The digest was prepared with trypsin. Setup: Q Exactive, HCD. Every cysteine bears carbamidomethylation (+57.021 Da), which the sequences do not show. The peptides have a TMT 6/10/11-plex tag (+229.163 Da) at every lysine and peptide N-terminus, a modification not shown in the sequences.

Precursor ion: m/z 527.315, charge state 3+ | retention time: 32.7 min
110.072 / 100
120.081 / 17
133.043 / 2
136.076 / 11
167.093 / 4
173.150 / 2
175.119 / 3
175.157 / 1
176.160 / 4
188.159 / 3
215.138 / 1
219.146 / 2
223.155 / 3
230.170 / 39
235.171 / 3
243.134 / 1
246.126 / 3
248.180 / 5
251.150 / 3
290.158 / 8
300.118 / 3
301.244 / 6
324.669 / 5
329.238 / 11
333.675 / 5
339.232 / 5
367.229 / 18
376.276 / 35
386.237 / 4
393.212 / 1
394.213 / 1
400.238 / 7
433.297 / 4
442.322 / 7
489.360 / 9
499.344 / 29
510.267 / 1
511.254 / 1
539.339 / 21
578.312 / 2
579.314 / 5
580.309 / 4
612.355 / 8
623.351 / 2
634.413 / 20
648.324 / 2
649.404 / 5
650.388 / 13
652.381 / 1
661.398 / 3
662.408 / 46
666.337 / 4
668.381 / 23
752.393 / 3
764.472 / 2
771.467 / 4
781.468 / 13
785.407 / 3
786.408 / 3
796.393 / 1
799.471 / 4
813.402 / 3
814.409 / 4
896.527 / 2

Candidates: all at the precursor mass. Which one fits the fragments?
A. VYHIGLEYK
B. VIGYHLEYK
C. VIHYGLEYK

VIGYHLEYK, listed as B. b and y ions that find a matching peak: 7 for A, 10 for B and 8 for C.

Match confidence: 99%
Peak labels:
| m/z | ion |
|---|---|
| 110.072 | imm. H |
| 136.076 | imm. Y |
| 215.138 | internal LE-CO |
| 223.155 | internal HL-CO |
| 230.170 | tag ion |
| 243.134 | internal LE |
| 251.150 | internal HL |
| 301.244 | a1+ |
| 329.238 | b1+ |
| 376.276 | y1+ |
| 400.238 | b5++ |
| 442.322 | b2+ |
| 499.344 | b3+ |
| 539.339 | y2+ |
| 634.413 | a4+ |
| 662.408 | b4+ |
| 668.381 | y3+ |
| 771.467 | a5+ |
| 781.468 | y4+ |
| 799.471 | b5+ |